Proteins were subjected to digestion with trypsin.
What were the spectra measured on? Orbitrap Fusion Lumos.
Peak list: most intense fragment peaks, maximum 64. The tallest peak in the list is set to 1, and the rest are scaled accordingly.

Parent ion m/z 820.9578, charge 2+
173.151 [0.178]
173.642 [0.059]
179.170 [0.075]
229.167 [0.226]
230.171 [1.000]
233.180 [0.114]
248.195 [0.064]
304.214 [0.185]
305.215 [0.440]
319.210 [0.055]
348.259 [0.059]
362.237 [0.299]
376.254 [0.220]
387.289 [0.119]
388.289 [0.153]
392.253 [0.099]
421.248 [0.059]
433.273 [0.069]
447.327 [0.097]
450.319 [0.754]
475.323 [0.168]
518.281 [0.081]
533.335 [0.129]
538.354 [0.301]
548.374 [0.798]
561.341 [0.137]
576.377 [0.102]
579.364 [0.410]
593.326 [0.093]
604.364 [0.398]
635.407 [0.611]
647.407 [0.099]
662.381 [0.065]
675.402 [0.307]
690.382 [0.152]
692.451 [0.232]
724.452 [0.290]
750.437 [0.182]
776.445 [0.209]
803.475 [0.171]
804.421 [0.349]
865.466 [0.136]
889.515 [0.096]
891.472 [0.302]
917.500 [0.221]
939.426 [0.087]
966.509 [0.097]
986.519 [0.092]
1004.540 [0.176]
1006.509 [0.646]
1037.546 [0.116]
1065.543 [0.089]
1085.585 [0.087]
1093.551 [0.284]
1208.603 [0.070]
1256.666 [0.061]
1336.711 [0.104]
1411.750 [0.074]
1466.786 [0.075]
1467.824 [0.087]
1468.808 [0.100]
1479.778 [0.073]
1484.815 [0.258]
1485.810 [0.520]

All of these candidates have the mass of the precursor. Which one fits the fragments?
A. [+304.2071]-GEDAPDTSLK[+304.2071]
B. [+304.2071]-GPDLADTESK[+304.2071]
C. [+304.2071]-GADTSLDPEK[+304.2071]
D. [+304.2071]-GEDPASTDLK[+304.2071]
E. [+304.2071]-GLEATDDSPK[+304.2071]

E, peptide [+304.2071]-GLEATDDSPK[+304.2071].

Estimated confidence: confident, 99%
Interpreted peaks: 305.215 is whole tag | 362.237 is b1 | 447.327 is a2 | 475.323 is b2 | 548.374 is y2 | 576.377 is a3 | 604.364 is b3 | 635.407 is y3 | 647.407 is a4 | 675.402 is b4 | 750.437 is y4 | 776.445 is b5 | 865.466 is y5 | 891.472 is b6 | 966.509 is y6 | 1006.509 is b7 | 1037.546 is y7 | 1065.543 is a8 | 1093.551 is b8
Apparently also in the isolation window: [+304.2071]-AGQENISVSK[+304.2071], 2+, precursor 820.98. Ions: 433.273 is b2 | 538.354 is y2 | 724.452 is y4 | 804.421 is b5 | 917.500 is b6 | 1004.540 is b7